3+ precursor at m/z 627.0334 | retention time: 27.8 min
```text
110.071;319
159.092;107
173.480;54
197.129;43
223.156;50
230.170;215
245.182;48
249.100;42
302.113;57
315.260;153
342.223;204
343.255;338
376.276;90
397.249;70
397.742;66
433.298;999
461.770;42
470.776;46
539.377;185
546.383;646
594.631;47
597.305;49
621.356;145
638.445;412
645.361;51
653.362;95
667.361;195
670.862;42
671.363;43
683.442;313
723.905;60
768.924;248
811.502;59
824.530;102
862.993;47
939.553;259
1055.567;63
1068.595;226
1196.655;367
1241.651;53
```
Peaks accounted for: 433.298 -> y2; 546.383 -> y3; 638.445 -> b4; 1196.655 -> b8; 343.255 -> b1; 110.071 -> imm(H); 683.442 -> y4; 939.553 -> b6; 768.924 -> y11 2+; 1068.595 -> b7; 230.170 -> tag ion; 342.223 -> y4 2+; 667.361 -> b9 2+; 539.377 -> b3; 315.260 -> a1; 621.356 -> parent-NH3 3+; 159.092 -> imm(W); 824.530 -> b5; 376.276 -> y1; 397.742 -> y5-NH3 2+; 1055.567 -> y7; 723.905 -> b10 2+; 811.502 -> y5; 302.113 -> WD internal; 1241.651 -> y8; 597.305 -> PVVWD internal; 470.776 -> y6 2+; 197.129 -> PV internal; 671.363 -> y9 2+ isotope; 670.862 -> y9 2+; 461.770 -> y6-H2O 2+
Best hit: (+229.16)-IPVVWDEQHIGK(+229.16) (99%)
Calculated monoisotopic mass: 1878.0769 Da | Matched intensity: 92% | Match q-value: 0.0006 | From protein: Isopropylmalate dehydrogenase-like domain-containing protein (CHLRE_02g143250v5, A0A2K3E3Z0) | Location: 37-48 | Species: Chlamydomonas reinhardtii | Neutral mass: 1878.078 Da

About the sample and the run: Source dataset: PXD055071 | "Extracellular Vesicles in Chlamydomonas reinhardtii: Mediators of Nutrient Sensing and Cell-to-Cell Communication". Sample species: Chlamydomonas reinhardtii. The sample: material: extracellular vesicles from culture medium. Enzymatic digestion was performed using trypsin. The instrument was Orbitrap Fusion, and the fragmentation method was HCD.